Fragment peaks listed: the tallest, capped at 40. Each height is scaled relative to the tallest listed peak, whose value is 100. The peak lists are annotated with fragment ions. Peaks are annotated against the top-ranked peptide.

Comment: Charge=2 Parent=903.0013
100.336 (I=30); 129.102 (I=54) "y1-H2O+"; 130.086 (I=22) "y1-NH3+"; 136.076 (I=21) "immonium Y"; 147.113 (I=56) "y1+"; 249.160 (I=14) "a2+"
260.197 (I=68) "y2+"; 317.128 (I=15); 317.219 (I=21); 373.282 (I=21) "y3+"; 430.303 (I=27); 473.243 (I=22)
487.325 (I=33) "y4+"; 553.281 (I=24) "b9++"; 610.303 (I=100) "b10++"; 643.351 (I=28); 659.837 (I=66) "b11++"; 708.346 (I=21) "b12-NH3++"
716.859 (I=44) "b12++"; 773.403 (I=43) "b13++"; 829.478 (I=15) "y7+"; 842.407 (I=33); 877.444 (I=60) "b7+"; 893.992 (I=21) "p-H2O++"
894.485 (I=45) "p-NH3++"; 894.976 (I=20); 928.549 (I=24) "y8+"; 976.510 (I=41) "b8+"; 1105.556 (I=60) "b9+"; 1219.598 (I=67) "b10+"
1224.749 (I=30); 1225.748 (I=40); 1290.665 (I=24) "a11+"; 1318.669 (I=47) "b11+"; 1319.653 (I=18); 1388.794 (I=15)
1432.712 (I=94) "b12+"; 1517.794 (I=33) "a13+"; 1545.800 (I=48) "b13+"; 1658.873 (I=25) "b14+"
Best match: LYIRDTDVENVNILK
Probability correct: 99%
Could also be: none in contention
Mods: none | Elemental formula: C80H133N21O26 | Monoisotopic mass: 1803.9731 Da | Intensity explained: 80% | Backbone bonds with an ion: 8 of 14 | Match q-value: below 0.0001 | Protein match: Flavoprotein related protein (MMP1167, Q6LY26) | Species: Methanococcus maripaludis | Measured neutral mass: 1803.988 Da

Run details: The study's record names Nitratidesulfovibrio vulgaris str. Hildenborough and Methanococcus maripaludis S2. Conditions of this sample: treatment: monoculture; material: whole cells; medium: CCMA medium, anaerobic, 37 °C; time: stationary phase. Enzymatic digestion was performed using trypsin. Peptides were fragmented with HCD and the spectra were recorded on Orbitrap Exploris 480.